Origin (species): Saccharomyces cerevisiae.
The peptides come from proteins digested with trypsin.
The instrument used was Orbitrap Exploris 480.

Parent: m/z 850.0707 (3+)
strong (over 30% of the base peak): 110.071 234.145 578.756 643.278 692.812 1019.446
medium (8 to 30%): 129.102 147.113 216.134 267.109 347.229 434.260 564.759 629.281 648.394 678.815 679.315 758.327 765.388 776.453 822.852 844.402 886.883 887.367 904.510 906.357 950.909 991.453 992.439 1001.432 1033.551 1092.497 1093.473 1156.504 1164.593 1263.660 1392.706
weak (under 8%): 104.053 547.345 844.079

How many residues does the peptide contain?
Length: 22 residues.

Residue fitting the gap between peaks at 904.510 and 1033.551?
They sit 129.041 apart, and that matches glutamate (E) (residue mass 129.043).

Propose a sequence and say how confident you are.
MDESDRTAIHEVMEQQTISISK
ID confidence: 99%

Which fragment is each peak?
147.113: y1
234.145: y2
347.229: y3
434.260: y4
547.345: y5
648.394: y6
776.453: y7
904.510: y8
1033.551: y9
1164.593: y10
1263.660: y11
1392.706: y12
765.388: y13(2+)
906.357: b8
1019.446: b9
1156.504: b10
578.756: b10(2+)
643.278: b11(2+)
692.812: b12(2+)
758.327: b13(2+)
822.852: b14(2+)
886.883: b15(2+)
950.909: b16(2+)
1001.432: b17(2+)
129.102: y1-18
216.134: y2-18
992.439: b17-18(2+)
1092.497: b19-18(2+)
991.453: a9
844.402: precursor-17(3+)
267.109: int. HE
104.053: imm. M
110.071: imm. H

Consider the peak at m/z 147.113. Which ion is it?
The ion y1 gives the peak at m/z 147.113; it corresponds to the last residue (K), charge 1+.

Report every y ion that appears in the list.
y1, y2, y3, y4, y5, y6, y7, y8, y9, y10, y11, y12 and y13.

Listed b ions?
b8, b9, b10, b11, b12, b13, b14, b15, b16 and b17.

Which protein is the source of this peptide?
DNA replication licensing factor MCM7 (MCM7, P38132), residues 529 to 550.